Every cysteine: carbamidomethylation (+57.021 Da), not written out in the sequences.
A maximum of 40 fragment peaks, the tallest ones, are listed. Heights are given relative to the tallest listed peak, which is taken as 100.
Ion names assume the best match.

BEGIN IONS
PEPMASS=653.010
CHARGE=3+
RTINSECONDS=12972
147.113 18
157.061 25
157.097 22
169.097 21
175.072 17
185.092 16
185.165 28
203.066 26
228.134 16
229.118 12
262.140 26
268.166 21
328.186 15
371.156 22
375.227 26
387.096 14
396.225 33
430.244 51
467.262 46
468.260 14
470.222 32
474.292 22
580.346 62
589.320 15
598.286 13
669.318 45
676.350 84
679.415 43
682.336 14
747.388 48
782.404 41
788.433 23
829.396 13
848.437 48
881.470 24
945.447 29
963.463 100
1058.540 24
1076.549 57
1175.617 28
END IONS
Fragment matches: 147.11 -> y1 +K, 262.14 -> y2 +D, 375.23 -> y3 +L, 474.29 -> y4 +V, 589.32 -> y5 +D, 676.35 -> y6 +S, 747.39 -> y7 +A, 848.44 -> y8 +T, 963.46 -> y9 +D, 1076.55 -> y10 +L, 1175.62 -> y11 +V, 203.07 -> b2 +SD, 371.16 -> b4 +PA, 470.22 -> b5 +V, 598.29 -> b6 +Q, 669.32 -> b7 +A, 782.40 -> b8 +I, 881.47 -> b9 +V, 945.45 -> y9-H2O, 1058.54 -> y10-H2O, 175.07 -> a2, 169.10 -> int. PA, 228.13 -> int. VQ, 229.12 -> int. LD, 268.17 -> int. PAV, 328.19 -> int. VLD, 396.23 -> int. PAVQ, 467.26 -> int. PAVQA, 580.35 -> int. PAVQAI
Putative peptide: SDPAVQAIVLDTASDVLDK (prob. 99%)
PTMs: none
Formula: C84H141N21O32
Share of listed intensity explained: 79%
Backbone bonds with an ion: 16 of 18
Source protein: Talin-1 (TLN1, Q9Y490)
Residues: 1143-1161
Stretches of unproven order: S1-D2, P3-A4

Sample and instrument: Species of origin: Homo sapiens. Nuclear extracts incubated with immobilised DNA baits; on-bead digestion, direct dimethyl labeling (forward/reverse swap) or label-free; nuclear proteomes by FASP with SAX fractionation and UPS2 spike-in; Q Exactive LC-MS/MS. Experimental condition: material: peripheral blood mononuclear cell nuclear extract; treatment: none (nuclear proteome); extract: nuclear extract, FASP digest; method: label-free, SAX fractionation; fraction: SAX pH 3. The method of fragmentation was HCD.